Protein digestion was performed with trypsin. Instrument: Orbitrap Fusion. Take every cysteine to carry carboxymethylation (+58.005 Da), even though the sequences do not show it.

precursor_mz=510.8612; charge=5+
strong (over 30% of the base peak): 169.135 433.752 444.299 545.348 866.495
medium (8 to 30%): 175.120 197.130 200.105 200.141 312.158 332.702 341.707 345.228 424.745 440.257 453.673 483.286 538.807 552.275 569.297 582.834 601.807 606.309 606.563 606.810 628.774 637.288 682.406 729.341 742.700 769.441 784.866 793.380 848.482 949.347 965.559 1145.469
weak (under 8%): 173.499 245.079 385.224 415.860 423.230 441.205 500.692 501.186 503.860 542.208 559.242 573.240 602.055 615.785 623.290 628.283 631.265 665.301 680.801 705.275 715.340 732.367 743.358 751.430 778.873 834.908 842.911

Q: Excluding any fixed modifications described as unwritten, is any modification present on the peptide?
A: Negative.

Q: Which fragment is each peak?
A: 169.135: internal PV-CO, 175.120: y(1), 197.130: internal PV, 200.105: internal AQ, 245.079: internal DE, 312.158: internal PVD, 332.702: y(6)-H2O^2, 341.707: y(6)^2, 345.228: y(3), 385.224: y(7)^2, 423.230: b(4)-NH3, 424.745: y(8)-H2O^2, 433.752: y(8)^2, 440.257: b(4), 441.205: internal PVDE, 444.299: y(4), 483.286: y(9)^2, 538.807: y(10)-NH3^2, 542.208: internal KDCH, 545.348: y(5), 552.275: b(5)-NH3, 569.297: b(5), 582.834: y(11)^2, 628.283: b(10)-H2O^2, 628.774: b(10)-NH3^2, 637.288: b(10)^2, 682.406: y(6), 715.340: b(6)-NH3, 729.341: b(12)^2, 732.367: b(6), 742.700: y(19)^3, 751.430: y(7)-H2O, 769.441: y(7), 784.866: b(13)-NH3^2, 793.380: b(13)^2, 842.911: b(14)^2, 848.482: y(8)-H2O, 866.495: y(8), 965.559: y(9)

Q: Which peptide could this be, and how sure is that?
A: KPVDEYKDCHLAQVPSHTVVAR
Posterior probability: 99%
Not ruled out: -